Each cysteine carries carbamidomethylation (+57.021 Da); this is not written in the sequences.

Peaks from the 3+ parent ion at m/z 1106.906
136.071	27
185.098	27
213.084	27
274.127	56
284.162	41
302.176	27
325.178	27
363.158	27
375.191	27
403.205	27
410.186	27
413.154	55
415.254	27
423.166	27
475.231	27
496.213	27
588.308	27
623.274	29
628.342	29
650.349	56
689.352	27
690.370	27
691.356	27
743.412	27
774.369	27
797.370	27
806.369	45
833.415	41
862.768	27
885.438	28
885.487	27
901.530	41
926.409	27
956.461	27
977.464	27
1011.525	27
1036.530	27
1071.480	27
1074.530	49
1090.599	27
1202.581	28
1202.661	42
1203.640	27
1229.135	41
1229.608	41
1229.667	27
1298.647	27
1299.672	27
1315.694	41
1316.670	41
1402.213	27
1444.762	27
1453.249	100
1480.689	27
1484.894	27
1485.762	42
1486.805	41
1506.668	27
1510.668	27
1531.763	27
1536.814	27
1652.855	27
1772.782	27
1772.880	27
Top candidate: STLITDGSSPINLFTTANGLLGALQGKEQDEK
Reliability: fairly high
Mods: none; Molecular formula: C143H236N38O52; Calculated monoisotopic mass: 3317.6991 Da; Matched intensity: 23%; Protein match: Major vault protein (LOC109054054, A0A8C2DU93); Residues the ladder does not order: S1-L3, D6-S9, P10-L13, F14-N18, G19-L20, G22-A23, L24-Q25, G26-K32
Fragment ions:
284.162: b3-H2O
302.176: b3
415.254: b4
743.412: y14^2+
833.415: y7
1074.530: y9
1202.581: y11
1229.135: y23^2+
1298.647: y12-NH3
1299.672: b13
1315.694: y12
1402.213: y27^2+
1485.762: y14
1652.855: y16-H2O

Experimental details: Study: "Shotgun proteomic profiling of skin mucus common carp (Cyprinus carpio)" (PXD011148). Organism: Cyprinus carpio. Recorded for this sample: material: skin mucus; treatment: Ichthyophthirius multifiliis exposure by cohabitation; time: 1 day post-exposure; group: exposed 1 day. For digestion, trypsin was used. Spectra from TripleTOF 5600.